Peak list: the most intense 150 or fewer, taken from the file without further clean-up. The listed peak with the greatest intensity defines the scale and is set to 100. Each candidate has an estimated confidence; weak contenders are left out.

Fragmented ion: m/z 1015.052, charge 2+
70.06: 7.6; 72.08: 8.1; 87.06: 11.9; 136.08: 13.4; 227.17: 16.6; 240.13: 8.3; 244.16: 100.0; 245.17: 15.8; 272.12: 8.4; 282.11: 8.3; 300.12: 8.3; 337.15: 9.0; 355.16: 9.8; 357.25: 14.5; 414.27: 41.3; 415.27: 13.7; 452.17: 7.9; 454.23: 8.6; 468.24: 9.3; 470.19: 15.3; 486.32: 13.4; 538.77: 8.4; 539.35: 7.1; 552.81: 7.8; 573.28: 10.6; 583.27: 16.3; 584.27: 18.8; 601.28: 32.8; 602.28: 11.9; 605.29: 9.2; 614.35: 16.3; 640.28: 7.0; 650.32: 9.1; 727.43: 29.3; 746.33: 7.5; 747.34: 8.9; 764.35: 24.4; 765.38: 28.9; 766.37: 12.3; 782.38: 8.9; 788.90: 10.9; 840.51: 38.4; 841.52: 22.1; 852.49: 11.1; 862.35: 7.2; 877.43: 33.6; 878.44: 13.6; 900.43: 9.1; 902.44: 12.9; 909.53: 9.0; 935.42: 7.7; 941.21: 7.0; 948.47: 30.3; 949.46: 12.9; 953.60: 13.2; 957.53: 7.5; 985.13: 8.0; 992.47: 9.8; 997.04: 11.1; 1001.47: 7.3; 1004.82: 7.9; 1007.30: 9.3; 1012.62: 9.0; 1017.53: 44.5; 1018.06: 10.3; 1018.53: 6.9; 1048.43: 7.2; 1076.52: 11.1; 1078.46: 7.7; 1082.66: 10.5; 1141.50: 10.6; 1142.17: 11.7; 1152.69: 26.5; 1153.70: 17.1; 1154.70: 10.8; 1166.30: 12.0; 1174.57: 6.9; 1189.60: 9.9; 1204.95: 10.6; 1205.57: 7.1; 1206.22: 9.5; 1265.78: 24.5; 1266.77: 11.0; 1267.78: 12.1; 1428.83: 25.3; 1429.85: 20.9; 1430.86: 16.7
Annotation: 357.25 y3; 414.27 y4; 614.35 y6; 727.43 y7; 840.51 y8; 953.60 y9; 1152.69 y11; 1265.78 y12; 1428.83 y13; 957.53 y18²⁺; 300.12 b3; 601.28 b6; 764.35 b7; 877.43 b8; 948.47 b9; 1076.52 b10; 1189.60 b11; 282.11 b3-H2O; 470.19 b5-H2O; 583.27 b6-H2O; 746.33 b7-H2O; 272.12 a3; 573.28 a6; 227.17 LL internal; 70.06 immonium P; 136.08 immonium Y; 602.28 b6 13C; 841.52 y8 13C; 878.44 b8 13C; 949.46 b9 13C; 1153.70 y11 13C; 1154.70 y11 13C2; 1429.85 y13 13C; 1430.86 y13 13C2
What it could be: {"DPSSTLYIAQLLLEAGLPK": "99%"}
Modified residues: none; Chemical formula: C93H153N21O29; Calculated monoisotopic mass: 2028.1143 Da; Matched intensity: 48%; Bonds covered: 12 of 18; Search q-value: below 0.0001; From protein: methylmalonate-semialdehyde dehydrogenase (CoA acylating) (mmsA-I, Q88Q97); Protein's organism: Pseudomonas putida; Observed mass: 2028.089 Da

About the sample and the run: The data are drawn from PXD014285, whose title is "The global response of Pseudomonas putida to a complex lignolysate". Sample from Pseudomonas putida KT2440. Protein digestion was performed with trypsin. The experiment used 6550 iFunnel Q-TOF LC/MS as its mass spectrometer.